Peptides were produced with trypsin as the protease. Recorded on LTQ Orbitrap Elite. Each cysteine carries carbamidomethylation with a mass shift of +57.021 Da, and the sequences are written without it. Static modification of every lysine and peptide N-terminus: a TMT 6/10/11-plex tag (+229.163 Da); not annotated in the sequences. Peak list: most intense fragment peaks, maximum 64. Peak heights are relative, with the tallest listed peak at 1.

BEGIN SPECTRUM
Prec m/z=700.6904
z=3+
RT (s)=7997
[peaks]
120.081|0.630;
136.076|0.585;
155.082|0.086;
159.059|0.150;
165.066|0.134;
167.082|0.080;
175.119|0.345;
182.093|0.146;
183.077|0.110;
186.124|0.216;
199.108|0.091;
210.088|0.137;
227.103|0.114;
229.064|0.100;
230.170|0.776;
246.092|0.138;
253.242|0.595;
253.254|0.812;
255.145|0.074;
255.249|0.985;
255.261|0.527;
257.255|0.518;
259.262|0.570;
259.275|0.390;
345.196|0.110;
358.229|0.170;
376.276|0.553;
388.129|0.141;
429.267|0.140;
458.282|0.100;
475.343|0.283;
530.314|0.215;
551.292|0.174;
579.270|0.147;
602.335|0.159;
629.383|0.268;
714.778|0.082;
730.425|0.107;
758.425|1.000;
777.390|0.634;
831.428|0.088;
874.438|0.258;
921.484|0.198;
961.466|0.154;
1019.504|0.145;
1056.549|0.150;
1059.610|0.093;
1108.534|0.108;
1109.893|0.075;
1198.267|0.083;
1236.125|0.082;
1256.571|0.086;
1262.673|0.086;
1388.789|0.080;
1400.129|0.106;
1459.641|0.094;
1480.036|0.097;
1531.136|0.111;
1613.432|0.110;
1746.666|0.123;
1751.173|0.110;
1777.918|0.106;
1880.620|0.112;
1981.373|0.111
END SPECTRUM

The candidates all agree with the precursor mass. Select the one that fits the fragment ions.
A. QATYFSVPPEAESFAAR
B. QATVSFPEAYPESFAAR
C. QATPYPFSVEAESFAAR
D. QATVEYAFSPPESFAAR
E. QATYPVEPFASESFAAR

Pick D, QATVEYAFSPPESFAAR.

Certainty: confident
Explained peaks: 120.08 imm F; 136.08 imm Y; 175.12 y1; 230.17 cleaved tag; 358.23 b1; 429.27 b2; 530.31 b3; 551.29 y5; 629.38 b4; 730.43 a5; 758.43 b5; 777.39 y7; 874.44 y8; 921.48 b6; 961.47 y9; 1108.53 y10